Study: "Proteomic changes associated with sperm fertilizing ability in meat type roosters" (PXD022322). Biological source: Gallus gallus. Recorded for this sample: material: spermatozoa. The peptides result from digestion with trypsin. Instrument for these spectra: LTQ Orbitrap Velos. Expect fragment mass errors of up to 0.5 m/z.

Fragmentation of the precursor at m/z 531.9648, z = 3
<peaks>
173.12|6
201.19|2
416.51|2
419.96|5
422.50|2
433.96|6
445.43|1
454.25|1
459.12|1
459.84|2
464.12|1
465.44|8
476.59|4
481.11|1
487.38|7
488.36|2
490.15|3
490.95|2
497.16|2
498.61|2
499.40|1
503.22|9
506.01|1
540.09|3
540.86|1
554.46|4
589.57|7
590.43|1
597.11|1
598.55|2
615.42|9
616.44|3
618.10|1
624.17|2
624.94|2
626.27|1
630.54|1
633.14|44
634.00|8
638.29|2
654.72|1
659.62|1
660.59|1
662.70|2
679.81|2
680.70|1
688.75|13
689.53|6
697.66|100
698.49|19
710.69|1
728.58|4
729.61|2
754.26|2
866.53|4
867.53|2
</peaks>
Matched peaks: 487.38: y4, 615.42: y5 +Q, 728.58: y6 +L, 540.09: y9(2+) +RGH, 589.57: y10(2+) +V, 633.14: y11(2+) +S, 697.66: y12(2+) +E, 465.44: y12(3+), 503.22: y13(3+) +L, 866.53: b8, 554.46: b10(2+) +LQ, 688.75: y12-H2O(2+), 173.12: a2, 488.36: y4 M+1, 616.44: y5 M+1, 729.61: y6 M+1, 867.53: b8 M+1
Candidate: SLESVRGHLQAQLR [almost certain, 99%]
Elemental formula: C67H116N24O21; Theoretical neutral mass: 1592.8747 Da; Intensity explained: 69%; Bonds covered: 8 of 13; Species: Gallus gallus; Precursor neutral mass: 1592.873 Da; Stretches of unproven order: R6-H8, A11-R14